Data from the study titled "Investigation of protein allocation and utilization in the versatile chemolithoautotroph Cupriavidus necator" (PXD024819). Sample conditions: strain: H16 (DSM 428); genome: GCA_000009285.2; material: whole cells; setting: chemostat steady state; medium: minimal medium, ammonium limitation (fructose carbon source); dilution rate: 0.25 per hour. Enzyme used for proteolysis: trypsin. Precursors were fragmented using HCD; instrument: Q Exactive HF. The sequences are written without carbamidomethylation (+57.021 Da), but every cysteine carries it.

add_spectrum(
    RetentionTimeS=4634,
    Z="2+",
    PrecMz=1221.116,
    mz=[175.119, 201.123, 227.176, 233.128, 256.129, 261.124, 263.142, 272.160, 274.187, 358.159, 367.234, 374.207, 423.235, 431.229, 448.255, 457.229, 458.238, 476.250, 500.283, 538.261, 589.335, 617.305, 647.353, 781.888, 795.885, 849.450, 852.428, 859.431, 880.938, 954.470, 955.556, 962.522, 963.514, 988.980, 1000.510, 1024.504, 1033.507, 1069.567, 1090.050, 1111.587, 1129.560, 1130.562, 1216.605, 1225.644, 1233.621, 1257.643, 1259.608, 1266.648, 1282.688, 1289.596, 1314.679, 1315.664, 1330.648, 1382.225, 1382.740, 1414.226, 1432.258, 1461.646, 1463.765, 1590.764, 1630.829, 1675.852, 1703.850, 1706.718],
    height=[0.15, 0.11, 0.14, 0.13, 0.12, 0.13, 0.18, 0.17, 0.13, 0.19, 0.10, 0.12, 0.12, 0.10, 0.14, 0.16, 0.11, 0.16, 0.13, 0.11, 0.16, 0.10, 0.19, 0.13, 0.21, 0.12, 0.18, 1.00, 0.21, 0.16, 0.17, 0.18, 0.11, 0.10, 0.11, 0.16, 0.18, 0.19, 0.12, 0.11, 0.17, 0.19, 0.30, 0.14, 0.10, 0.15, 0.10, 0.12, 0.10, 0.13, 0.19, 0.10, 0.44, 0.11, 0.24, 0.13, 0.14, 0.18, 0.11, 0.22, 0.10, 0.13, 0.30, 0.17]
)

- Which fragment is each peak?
  - y2 +LM, 263.142
- y10, 1111.587
- b4, 500.283
- b5 +F, 647.353
- b7 +PD, 859.431
- b9 +PL, 1069.567
- b10 +M[+15.9949], 1216.605
- b11 +N, 1330.648
- b13 +PY, 1590.764
- b13++, 795.885
- b14 +L, 1703.850
- b14++, 852.428
- b15++ +G, 880.938
- b16++ +F, 954.470
- b18++ +SA, 1033.507
- b19++ +L, 1090.050
- b11-CH4SO, 1266.648
- b17-H2O++, 988.980
- b18-H2O++, 1024.504
- a14, 1675.852
- int LL, 227.176
- int PY-CO, 233.128
- int PY, 261.124
- int SAL, 272.160
- int PYL, 374.207
- int PYLG, 431.229

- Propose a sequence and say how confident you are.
  IETRFPDPLM[+15.9949]NPYLGFSALLM
ID confidence: confident, 99%

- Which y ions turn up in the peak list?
  y2 and y10.

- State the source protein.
  Glutamine synthetase (glnA1, Q0K990), residues 359 to 379.

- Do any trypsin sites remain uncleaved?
  After R4; 1 in total.

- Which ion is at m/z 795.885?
  mz=795.885; ion=b13++; description=the first 13 residues (IETRFPDPLMNPY), charge 2+